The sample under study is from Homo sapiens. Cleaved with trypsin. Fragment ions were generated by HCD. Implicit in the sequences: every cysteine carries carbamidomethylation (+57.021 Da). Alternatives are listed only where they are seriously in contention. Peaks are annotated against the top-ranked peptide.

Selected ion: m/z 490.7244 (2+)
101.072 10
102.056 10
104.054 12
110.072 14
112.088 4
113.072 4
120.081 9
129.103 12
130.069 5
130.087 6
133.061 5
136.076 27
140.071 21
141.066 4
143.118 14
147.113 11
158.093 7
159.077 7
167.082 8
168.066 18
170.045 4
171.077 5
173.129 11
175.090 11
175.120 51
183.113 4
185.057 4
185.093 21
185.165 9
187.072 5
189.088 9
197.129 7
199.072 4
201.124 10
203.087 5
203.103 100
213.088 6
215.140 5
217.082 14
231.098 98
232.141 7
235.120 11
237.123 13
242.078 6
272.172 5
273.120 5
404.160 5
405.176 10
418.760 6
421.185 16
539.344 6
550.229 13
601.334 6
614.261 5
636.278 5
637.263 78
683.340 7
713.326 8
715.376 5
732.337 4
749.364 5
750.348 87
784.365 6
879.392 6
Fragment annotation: y1 at 175.120; y3 at 421.185; y4 at 550.229; y5 at 637.263; y6 at 750.348; y7 at 879.392; b2 at 231.098; y1-NH3 at 158.093; y2-NH3 at 273.120; y3-NH3 at 404.160; y6-H2O at 732.337; b2-H2O at 213.088; a2 at 203.103; IS-CO internal at 173.129; IS-H2O internal at 183.113; SE-CO internal at 189.088; SE-H2O internal at 199.072; IS internal at 201.124; SE internal at 217.082; imm(E) at 102.056; imm(M) at 104.054; imm(R-NH3) at 112.088
Sequence: TEISEMN(+0.98)R - 0.99
PTMs: deamidation on N7; Calculated monoisotopic mass: 979.4281 Da; Precursor error: +6.3 ppm; Protein match: Keratin, type II cytoskeletal 8 (KRT8, P05787); Protein positions: 305-312; Organism: Homo sapiens; Observed mass: 979.434 Da